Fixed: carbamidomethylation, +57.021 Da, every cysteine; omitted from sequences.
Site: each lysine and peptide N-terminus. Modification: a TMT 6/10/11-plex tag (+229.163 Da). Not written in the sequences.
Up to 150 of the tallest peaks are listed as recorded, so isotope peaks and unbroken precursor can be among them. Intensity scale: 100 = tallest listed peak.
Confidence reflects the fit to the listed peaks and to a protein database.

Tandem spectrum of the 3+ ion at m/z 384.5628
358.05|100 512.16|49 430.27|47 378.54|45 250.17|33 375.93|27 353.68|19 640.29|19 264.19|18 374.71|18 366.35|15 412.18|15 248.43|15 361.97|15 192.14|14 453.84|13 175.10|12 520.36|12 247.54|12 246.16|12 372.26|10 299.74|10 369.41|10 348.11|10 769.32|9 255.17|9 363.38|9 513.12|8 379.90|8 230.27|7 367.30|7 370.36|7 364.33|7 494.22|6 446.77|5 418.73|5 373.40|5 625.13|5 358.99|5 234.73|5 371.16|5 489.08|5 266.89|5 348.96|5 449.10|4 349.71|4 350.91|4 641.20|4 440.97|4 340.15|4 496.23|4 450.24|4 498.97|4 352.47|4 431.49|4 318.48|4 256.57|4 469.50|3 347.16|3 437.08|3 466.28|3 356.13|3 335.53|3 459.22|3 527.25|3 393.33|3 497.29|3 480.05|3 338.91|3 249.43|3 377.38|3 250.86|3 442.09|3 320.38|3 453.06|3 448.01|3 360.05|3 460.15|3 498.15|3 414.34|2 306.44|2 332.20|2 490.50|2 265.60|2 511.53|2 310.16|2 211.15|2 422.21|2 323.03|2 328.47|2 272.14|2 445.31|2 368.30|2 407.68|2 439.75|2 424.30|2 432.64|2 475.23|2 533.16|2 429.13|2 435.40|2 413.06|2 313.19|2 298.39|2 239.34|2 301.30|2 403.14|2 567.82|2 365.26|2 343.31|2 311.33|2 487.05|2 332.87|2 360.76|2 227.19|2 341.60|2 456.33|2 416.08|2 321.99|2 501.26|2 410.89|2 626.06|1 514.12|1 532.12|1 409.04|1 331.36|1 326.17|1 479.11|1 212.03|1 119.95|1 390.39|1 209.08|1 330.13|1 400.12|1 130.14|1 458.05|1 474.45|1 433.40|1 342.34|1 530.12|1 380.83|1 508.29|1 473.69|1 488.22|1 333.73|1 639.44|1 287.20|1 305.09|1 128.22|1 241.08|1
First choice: LSPLEHAR, very high, 98%
Chemical formula: C48[13C]4H87N14[15N]O14 | Calculated mass: 1150.6661 Da | Explained intensity: 31% | Bond coverage: 6 of 7 | Protein's organism: Mus musculus | Residues the ladder does not order: L1-S2
Fragment matches:
- y1, 175.10
- y3++, 192.14
- y2, 246.16
- y4-H2O++, 247.54
- y6++, 361.97
- precursor-H2O+++, 378.54
- b2-H2O, 412.18
- b2-H2O isotope, 413.06
- b2, 430.27
- b6++, 453.84
- y4, 512.16
- y4 isotope, 513.12
- b3, 527.25
- b4, 640.29
- b4 isotope, 641.20
- b5, 769.32

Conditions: The biological source of the sample is Mus musculus. Peptides were produced with trypsin as the protease. The data were collected using CID fragmentation. MS2 resolution: low (0.5 m/z tolerance).